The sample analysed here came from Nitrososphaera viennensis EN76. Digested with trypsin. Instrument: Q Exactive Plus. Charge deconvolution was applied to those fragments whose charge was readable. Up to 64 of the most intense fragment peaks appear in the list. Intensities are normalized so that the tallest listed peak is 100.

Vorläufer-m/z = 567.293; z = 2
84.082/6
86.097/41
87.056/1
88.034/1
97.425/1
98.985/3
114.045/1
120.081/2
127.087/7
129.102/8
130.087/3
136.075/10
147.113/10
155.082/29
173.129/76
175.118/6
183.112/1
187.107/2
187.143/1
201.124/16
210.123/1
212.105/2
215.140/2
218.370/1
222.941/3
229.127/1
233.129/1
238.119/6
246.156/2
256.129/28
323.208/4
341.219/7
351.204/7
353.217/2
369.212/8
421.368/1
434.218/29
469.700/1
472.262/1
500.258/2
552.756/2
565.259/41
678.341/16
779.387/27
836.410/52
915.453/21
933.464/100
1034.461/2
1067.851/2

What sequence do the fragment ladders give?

From precursor m/z 567.293 and charge 2+, the neutral mass comes to 1132.571 Da.

y series (read from the C-terminus; start 19.018, water plus a proton):
y1 175.118: +156.100 = R
y2 246.156: +71.038 = A
y4 434.218: +188.062 = maybe G + M, or S + T; order not shown
y5 565.259: +131.041 = M
y6 678.341: +113.082 = L/I
y7 779.387: +101.046 = T
y8 836.410: +57.023 = G
y9 933.464: +97.054 = P
What is left from the last y ion to MH+: 200.11 = maybe L/I + S, or T + V; order not shown

Result: {200.11}PGTLM{188.062}AR, incomplete where a mass is shown. L = Leu or Ile.

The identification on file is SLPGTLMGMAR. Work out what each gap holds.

SL accounts for the 200.11 gap (calc. 200.116).
GM accounts for the 188.062 gap (calc. 188.062).
Whole peptide: calculated 1132.573 Da, measured 1132.571.

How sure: confident, 99%
Fragment assignments: 86.097: Imm-L/I; 127.087: int(PG-CO); 155.082: int(PG); 173.129: a2; 175.118: y1; 183.112: b2-H2O; 187.143: int(TL-CO); 201.124: b2; 215.140: int(TL); 229.127: y2-NH3; 238.119: int(PGT-H2O); 246.156: y2; 256.129: int(PGT); 369.212: int(LPGT); 434.218: y4; 565.259: y5; 678.341: y6; 779.387: y7; 836.410: y8; 915.453: y9-H2O; 933.464: y9